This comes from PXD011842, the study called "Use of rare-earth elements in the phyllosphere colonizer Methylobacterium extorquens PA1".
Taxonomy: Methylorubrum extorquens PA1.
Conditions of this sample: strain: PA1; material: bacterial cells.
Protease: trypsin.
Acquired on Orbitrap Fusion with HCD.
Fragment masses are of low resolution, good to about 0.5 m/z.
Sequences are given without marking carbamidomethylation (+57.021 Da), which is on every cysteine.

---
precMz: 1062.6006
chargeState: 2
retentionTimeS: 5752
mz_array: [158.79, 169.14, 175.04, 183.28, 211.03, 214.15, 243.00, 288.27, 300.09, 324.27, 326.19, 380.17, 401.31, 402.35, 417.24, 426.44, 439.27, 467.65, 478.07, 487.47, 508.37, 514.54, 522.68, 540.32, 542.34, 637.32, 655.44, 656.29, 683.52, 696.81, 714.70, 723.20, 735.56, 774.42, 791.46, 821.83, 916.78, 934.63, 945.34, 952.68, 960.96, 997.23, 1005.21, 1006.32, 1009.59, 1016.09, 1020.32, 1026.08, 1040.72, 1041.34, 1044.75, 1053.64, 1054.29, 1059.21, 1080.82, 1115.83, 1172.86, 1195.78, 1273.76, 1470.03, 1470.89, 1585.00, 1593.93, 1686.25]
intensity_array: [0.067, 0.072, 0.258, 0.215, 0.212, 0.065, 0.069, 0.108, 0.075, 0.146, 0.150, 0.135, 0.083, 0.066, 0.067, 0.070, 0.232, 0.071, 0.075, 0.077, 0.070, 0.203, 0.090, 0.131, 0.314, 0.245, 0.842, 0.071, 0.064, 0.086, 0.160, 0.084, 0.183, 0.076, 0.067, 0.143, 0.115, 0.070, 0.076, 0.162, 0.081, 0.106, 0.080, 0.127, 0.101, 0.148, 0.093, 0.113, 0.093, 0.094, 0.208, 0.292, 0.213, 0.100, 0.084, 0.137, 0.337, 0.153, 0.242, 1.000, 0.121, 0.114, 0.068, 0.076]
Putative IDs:
  LPIDTDPVTGAQTTSILLLR, 0.99
PTMs: none
Elemental formula: C94H162N24O31
Precursor mass error: +1.3 ppm
Intensity explained: 66%
Neutral mass: 2123.187 Da
Residues whose order the peaks leave open: P7-V8, S15-I16
Matched peaks:
m/z 175.04: y1+
m/z 183.28: a2+
m/z 211.03: b2+
m/z 288.27: y2+
m/z 324.27: b3+
m/z 401.31: y3+
m/z 439.27: b4+
m/z 514.54: y4+
m/z 540.32: b5+
m/z 637.32: b6-H2O+
m/z 655.44: b6+
m/z 656.29: b6+ 13C
m/z 714.70: y6+
m/z 735.56: y14++
m/z 916.78: y8+
m/z 934.63: b9-H2O+
m/z 952.68: b9+
m/z 997.23: y19-H2O++
m/z 1006.32: y19++
m/z 1009.59: b10+
m/z 1044.75: y9+
m/z 1053.64: parent-H2O++
m/z 1080.82: b11+
m/z 1115.83: y10+
m/z 1172.86: y11+
m/z 1273.76: y12+
m/z 1470.03: y14+
m/z 1470.89: y14+ 13C
m/z 1585.00: y15+
m/z 1593.93: b16-NH3+
m/z 1686.25: y16+